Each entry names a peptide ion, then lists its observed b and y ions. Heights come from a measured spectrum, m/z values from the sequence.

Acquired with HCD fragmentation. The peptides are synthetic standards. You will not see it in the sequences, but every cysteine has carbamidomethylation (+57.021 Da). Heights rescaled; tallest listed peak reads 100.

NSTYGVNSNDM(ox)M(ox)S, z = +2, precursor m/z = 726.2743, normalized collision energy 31
202.082 100.0 [b_2]
253.085 97.1 [y_2]
400.121 38.3 [y_3]
629.191 23.9 [y_5]
515.148 21.4 [y_4]
622.283 21.4 [b_6]
303.130 20.3 [b_3]
523.215 19.0 [b_5]
830.266 18.0 [y_7]
466.193 16.3 [b_4]
986.355 15.4 [y_9]
1052.428 14.4 [b_10]
1149.419 11.5 [y_10]
106.050 1.7 [y_1]

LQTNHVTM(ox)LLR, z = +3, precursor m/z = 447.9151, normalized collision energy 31
175.119 100.0 [y_1]
794.416 65.7 [b_7]
550.798 64.8 [y_9++]
649.370 57.5 [y_5]
443.252 47.8 [y_7++]
242.150 39.0 [b_2]
748.439 33.6 [y_6]
288.203 25.9 [y_2]
614.827 19.9 [y_10++]
401.287 18.8 [y_3]
500.274 18.7 [y_8++]
548.323 14.2 [y_4]
297.653 7.8 [b_5++]
885.497 7.5 [y_7]
941.451 4.5 [b_8]
347.188 4.0 [b_6++]
343.198 3.0 [b_3]

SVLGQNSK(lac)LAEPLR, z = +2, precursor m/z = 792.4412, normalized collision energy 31
175.119 100.0 [y_1]
385.256 76.0 [y_3]
585.336 56.4 [y_5]
1284.691 54.4 [y_11]
187.108 52.1 [b_2]
1099.611 46.6 [y_9]
698.420 45.2 [y_6]
514.298 43.5 [y_4]
985.568 38.9 [y_8]
300.192 24.4 [b_3]
614.338 18.3 [y_10++]
357.213 17.2 [b_4]
898.536 16.0 [y_7]
550.309 12.0 [y_9++]
288.203 9.3 [y_2]
1227.669 8.6 [y_10]
699.391 7.9 [y_12++]
1397.775 5.2 [y_12]
485.272 4.7 [b_5]
599.315 3.6 [b_6]
705.385 3.2 [b_13++]
999.547 2.5 [b_9]
535.796 2.0 [b_10++]